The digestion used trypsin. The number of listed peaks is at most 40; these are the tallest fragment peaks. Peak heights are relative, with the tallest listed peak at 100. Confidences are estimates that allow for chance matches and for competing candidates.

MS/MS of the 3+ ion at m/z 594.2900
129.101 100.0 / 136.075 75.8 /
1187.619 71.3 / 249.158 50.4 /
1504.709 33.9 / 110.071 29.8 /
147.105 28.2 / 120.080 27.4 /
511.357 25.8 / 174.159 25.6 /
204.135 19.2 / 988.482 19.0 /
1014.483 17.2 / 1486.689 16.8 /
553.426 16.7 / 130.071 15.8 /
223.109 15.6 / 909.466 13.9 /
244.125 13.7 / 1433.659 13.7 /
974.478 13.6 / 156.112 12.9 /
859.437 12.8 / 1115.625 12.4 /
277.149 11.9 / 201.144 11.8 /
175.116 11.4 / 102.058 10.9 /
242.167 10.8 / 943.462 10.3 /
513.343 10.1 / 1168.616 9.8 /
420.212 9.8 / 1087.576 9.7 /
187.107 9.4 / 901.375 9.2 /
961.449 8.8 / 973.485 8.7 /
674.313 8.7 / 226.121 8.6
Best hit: YIASGENHSFALATDGK
Certainty: high
Also possible: none
Modifications: none
Calculated mass: 1779.8428 Da
Error: +3.0 ppm
Fragment assignments: 110.071 [imm(H)] | 120.080 [imm(F)] | 136.075 [imm(Y)] | 187.107 [y2-NH3] | 204.135 [y2] | 249.158 [a2] | 420.212 [y4] | 909.466 [y9] | 1433.659 [y14] | 1486.689 [y15-H2O] | 1504.709 [y15]